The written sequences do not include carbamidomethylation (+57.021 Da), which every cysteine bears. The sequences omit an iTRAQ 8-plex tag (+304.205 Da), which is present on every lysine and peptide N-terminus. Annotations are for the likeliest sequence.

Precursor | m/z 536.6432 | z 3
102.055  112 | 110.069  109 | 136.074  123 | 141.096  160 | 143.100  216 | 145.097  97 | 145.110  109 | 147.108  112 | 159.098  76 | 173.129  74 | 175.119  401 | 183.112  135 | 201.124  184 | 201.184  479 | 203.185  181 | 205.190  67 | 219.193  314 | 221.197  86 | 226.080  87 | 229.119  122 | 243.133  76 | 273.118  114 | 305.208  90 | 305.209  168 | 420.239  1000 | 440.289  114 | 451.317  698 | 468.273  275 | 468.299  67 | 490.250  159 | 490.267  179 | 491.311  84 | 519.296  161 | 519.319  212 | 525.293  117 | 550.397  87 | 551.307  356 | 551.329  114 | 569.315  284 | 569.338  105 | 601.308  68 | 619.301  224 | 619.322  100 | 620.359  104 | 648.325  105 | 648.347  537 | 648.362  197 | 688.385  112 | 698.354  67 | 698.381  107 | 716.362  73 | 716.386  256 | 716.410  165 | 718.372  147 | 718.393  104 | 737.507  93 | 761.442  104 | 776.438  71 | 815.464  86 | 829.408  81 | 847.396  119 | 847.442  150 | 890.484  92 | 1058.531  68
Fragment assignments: y1 +K (451.317); y2 +V (550.397); b1 +Y (468.273); b2 +T (569.315); b3 +F (716.386); b4 +V (815.464); b6 +EN (1058.531); y4-NH3 (776.438); b2-H2O (551.307); b3-H2O (698.381); a1 (440.289); a3 (688.385); imm E (102.055); imm Y (136.074); cleaved tag (305.209)
ID: YTFVENVK - 99%
Mods: only the fixed ones | Elemental formula: C61[13C]14H118N16[15N]2O20 | Precursor mass error: -6.4 ppm | Cleavages seen: 6 of 7 | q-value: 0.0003 | Protein's organism: Arachis hypogaea | Residues whose order the peaks leave open: E5-N6

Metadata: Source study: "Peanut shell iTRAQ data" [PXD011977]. The sample was sourced from Arachis hypogaea. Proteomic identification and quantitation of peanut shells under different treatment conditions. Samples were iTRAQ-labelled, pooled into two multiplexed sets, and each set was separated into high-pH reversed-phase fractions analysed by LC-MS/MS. Sample details: run type: fraction series; material: shell; extract: high-pH reversed-phase peptide fraction; itraq channels: mixed treatment conditions. Digestion enzyme: trypsin. Run on TripleTOF 5600.